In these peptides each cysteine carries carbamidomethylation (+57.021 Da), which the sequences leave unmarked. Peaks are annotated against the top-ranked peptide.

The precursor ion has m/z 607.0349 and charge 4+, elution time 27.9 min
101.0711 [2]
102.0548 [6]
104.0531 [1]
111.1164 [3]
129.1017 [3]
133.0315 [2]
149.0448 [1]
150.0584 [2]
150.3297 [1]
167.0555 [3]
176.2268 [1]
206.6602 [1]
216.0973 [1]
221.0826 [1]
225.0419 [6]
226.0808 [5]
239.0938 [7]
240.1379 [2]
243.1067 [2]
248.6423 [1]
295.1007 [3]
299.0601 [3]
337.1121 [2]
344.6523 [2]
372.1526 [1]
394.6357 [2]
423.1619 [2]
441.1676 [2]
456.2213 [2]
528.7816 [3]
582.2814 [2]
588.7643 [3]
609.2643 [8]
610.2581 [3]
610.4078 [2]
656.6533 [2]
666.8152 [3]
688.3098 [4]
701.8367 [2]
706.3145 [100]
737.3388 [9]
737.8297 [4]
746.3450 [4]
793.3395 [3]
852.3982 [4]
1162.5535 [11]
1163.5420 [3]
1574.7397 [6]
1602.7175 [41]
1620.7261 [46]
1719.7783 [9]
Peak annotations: 150.0584 y(1)+ | 609.2643 y(5)+ | 706.3145 y(6)+ | 372.1526 b(3)+ | 1163.5420 b(10)+ | 582.2814 b(10)++ | 746.3450 b(14)++ | 1620.7261 b(15)+ | 1719.7783 b(16)+ | 688.3098 y(6)-H2O+ | 344.6523 y(6)-H2O++ | 226.0808 b(2)-H2O+ | 441.1676 b(4)-H2O+ | 852.3982 b(8)-H2O+ | 701.8367 b(13)-H2O++ | 737.3388 b(14)-H2O++ | 737.8297 b(14)-NH3++ | 1602.7175 b(15)-H2O+ | 102.0548 a(1)+ | 216.0973 a(2)+ | 243.1067 int NQ | 101.0711 Imm-Q | 104.0531 Imm-M
Interpretation: ENQSPDAKHRDAAAEVPSRDTM (good)
PTMs: none | Formula: C97H157N33O38S | Theoretical neutral mass: 2424.1088 Da | Error: +0.7 ppm | Intensity explained: 76% | Bond coverage: 7 of 21 | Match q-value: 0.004 | Protein match: Chromogranin-A (Chga, P26339) | Protein positions: 129-150 | Taxon: Mus musculus | Observed mass: 2424.110 Da

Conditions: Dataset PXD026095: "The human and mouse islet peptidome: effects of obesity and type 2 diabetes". Species in the dataset: Homo sapiens and Mus musculus. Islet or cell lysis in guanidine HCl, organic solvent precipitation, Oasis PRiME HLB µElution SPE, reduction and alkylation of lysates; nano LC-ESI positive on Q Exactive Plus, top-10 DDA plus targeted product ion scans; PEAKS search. Digestion: none; peptides measured without protease treatment.